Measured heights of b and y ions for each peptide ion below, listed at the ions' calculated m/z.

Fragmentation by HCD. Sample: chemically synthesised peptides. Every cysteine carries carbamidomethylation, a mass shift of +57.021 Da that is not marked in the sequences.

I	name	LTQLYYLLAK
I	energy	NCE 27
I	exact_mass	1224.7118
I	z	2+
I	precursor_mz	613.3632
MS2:
147.11	10 (y1);
215.14	45 (b2);
218.15	21 (y2);
331.23	22 (y3);
343.20	35 (b3);
385.73	9 (y6 2+);
444.32	22 (y4);
456.28	11 (b4);
506.30	16 (y8 2+);
556.82	17 (y9 2+);
607.38	43 (y5);
619.34	3 (b5);
770.44	100 (y6);
782.41	2 (b6);
883.53	94 (y7);
895.49	2 (b7);
1011.59	79 (y8);
1112.64	23 (y9)
$$$$

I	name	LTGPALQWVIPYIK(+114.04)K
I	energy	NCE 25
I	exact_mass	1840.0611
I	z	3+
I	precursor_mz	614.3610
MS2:
215.14	4 (b2);
381.73	47 (y5 2+);
389.25	4 (y2);
438.27	7 (y6 2+);
440.25	2 (b5);
502.33	5 (y3);
553.33	3 (b6);
665.40	5 (y4);
681.39	9 (b7);
762.45	100 (y5);
785.46	2 (y12 2+);
813.97	8 (y13 2+);
864.50	3 (y14 2+);
867.47	19 (b8);
875.53	16 (y6);
966.54	35 (b9);
974.60	2 (y7);
1079.62	7 (b10);
1160.68	2 (y8)
$$$$

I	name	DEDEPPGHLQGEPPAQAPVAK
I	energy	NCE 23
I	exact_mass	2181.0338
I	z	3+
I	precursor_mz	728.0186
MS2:
147.11	6 (y1);
245.08	31 (b2);
360.10	24 (b3);
391.23	2 (y8 2+);
414.27	3 (y4);
439.76	66 (y9 2+);
485.31	1 (y5);
489.15	17 (b4);
559.74	2 (b10 2+);
586.20	1 (b5);
588.25	3 (b11 2+);
613.37	2 (y6);
652.77	5 (b12 2+);
701.30	3 (b13 2+);
750.40	2 (y15 2+);
781.46	10 (y8);
798.93	9 (y16 2+);
847.45	100 (y17 2+);
877.33	2 (b8);
878.51	23 (y9);
911.98	4 (y18 2+);
969.49	23 (y19 2+);
1064.57	2 (y11);
1175.50	2 (b11);
1304.54	19 (b12)
$$$$